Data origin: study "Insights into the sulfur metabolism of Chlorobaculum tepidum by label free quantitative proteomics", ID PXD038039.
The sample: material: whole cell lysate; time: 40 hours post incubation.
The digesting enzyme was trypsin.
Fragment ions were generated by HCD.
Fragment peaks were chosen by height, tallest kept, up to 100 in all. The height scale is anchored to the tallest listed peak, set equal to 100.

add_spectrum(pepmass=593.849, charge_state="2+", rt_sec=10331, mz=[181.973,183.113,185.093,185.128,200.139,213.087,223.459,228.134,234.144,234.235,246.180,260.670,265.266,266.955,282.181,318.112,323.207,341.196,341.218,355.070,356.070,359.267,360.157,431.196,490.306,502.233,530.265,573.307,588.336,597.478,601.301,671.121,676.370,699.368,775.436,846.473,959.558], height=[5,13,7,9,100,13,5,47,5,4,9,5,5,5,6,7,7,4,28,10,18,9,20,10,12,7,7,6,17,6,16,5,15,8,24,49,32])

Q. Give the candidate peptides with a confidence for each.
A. NLLAVADMLVK
Assignment confidence: high, 99%
Alternative assignments: none close

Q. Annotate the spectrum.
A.
a2 200.139
y8 846.473
b2 228.134
y9 959.558
b3 341.218
y7 775.436
DML internal 360.157
y6 676.370
y4 490.306
ADML internal 431.196
LA internal 185.128
y3 359.267
y2 246.180
b3-H2O 323.207
ADM internal 318.112